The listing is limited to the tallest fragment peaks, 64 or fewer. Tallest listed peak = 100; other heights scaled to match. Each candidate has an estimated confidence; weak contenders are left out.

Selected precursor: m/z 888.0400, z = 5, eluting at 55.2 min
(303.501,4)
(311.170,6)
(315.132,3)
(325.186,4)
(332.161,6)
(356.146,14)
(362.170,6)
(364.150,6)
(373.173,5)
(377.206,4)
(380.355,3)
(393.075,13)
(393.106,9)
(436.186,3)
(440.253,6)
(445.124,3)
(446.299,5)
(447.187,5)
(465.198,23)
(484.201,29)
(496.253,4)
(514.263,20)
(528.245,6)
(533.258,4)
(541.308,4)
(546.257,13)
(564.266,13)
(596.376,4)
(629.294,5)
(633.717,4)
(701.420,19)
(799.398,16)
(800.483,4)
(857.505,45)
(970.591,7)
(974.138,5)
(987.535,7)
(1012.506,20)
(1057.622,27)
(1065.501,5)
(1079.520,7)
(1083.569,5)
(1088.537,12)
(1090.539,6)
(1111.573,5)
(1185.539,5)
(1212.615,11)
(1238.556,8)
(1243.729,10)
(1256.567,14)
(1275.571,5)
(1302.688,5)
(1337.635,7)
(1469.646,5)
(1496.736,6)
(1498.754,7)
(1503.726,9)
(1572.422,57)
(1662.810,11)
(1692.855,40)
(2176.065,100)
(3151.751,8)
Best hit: TTFDVVTQSGTVHC[Carbamidomethyl]AQSVQTIPEEQPVFHTVNVGLDHTEK
Conf.: highly likely
Chemical formula: C192H299N53O66S
Monoisotopic mass: 4435.1390 Da
Precursor error: +5.5 ppm
Share of listed intensity explained: 52%
Backbone bonds with an ion: 12 of 39
Precursor neutral mass: 4435.164 Da
Peak labels:
(303.501,4) = ?
(311.170,6) = ?
(315.132,3) = ?
(325.186,4) = int. QPV
(332.161,6) = b3-H2O
(356.146,14) = int. PEE
(362.170,6) = int. FDV
(364.150,6) = int. TFD
(373.173,5) = ?
(377.206,4) = y3
(380.355,3) = ?
(393.075,13) = ?
(393.106,9) = ?
(436.186,3) = ?
(440.253,6) = int. QTIP
(445.124,3) = ?
(446.299,5) = ?
(447.187,5) = b4-H2O
(465.198,23) = b4
(484.201,29) = int. PEEQ
(496.253,4) = y4-H2O
(514.263,20) = y4
(528.245,6) = ?
(533.258,4) = ?
(541.308,4) = ?
(546.257,13) = b5-H2O
(564.266,13) = b5
(596.376,4) = ?
(629.294,5) = y5
(633.717,4) = ?
(701.420,19) = ?
(799.398,16) = y7
(800.483,4) = ?
(857.505,45) = ?
(970.591,7) = ?
(974.138,5) = ?
(987.535,7) = ?
(1012.506,20) = y9
(1057.622,27) = ?
(1065.501,5) = b20-H2O(2+)
(1079.520,7) = y19-H2O(2+)
(1083.569,5) = ?
(1088.537,12) = y19(2+)
(1090.539,6) = ?
(1111.573,5) = y10
(1185.539,5) = ?
(1212.615,11) = y11
(1238.556,8) = ?
(1243.729,10) = ?
(1256.567,14) = ?
(1275.571,5) = ?
(1302.688,5) = ?
(1337.635,7) = ?
(1469.646,5) = ?
(1496.736,6) = y13
(1498.754,7) = ?
(1503.726,9) = ?
(1572.422,57) = ?
(1662.810,11) = ?
(1692.855,40) = y15
(2176.065,100) = y19
(3151.751,8) = ?
Further peaks fit a co-eluting peptide: SALSSSSVSLGVGPTSVLK (2+), giving y4 446.299, b6 533.258, y7 701.420, y8 800.483, y9 857.505, y10 970.591, y11 1057.622, y13 1243.729

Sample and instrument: The material is from Schistosoma mansoni. Recorded for this sample: material: esophageal fragment; time: adult, 45 days after mouse infection. Digestion: trypsin.